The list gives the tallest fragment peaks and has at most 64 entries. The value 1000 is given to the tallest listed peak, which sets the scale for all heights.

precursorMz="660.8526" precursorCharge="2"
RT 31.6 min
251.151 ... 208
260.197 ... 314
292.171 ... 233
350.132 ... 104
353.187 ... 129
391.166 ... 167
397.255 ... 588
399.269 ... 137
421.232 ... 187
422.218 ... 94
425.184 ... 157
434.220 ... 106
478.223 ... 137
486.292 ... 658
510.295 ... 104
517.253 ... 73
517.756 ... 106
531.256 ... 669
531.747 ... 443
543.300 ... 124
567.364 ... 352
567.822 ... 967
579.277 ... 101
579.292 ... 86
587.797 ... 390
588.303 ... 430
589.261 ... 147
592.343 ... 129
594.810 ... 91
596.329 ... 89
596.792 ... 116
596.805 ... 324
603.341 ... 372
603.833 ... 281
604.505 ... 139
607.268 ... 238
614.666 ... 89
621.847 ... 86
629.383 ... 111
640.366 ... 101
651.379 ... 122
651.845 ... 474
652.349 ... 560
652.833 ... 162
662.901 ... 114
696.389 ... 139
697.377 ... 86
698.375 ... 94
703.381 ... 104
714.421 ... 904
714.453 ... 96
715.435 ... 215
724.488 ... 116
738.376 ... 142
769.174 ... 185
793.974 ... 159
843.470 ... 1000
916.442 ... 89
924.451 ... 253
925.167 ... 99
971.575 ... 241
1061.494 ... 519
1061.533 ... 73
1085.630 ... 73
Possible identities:
#1 DAYKEFAVHLK	high, 99%
Formula: C62H93N15O17
Calculated monoisotopic mass: 1319.6874 Da
Share of listed intensity explained: 63%
Backbone bonds with an ion: 9 of 10
Precursor neutral mass: 1319.691 Da
Annotated peaks: {"260.197": "y2", "397.255": "y3", "567.364": "y5", "714.421": "y6", "843.470": "y7", "971.575": "y8", "486.292": "y8++", "567.822": "y9++", "603.341": "y10++", "350.132": "b3", "478.223": "b4", "607.268": "b5", "924.451": "b8", "1061.494": "b9", "531.256": "b9++", "587.797": "b10++", "589.261": "b5-H2O", "579.292": "b10-NH3++", "579.277": "a5", "651.845": "parent-H2O++", "652.349": "parent-NH3++", "251.151": "HL internal", "588.303": "b10++ 13C"}

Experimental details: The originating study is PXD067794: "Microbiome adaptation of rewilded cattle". The sample was sourced from Bos taurus. The sample: material: feces; setting: rewilded free-ranging herd, forest and coastal foraging; extract: microbial cell protein, in-gel tryptic digest. Enzymatic digestion was performed using trypsin. Acquired on timsTOF Pro.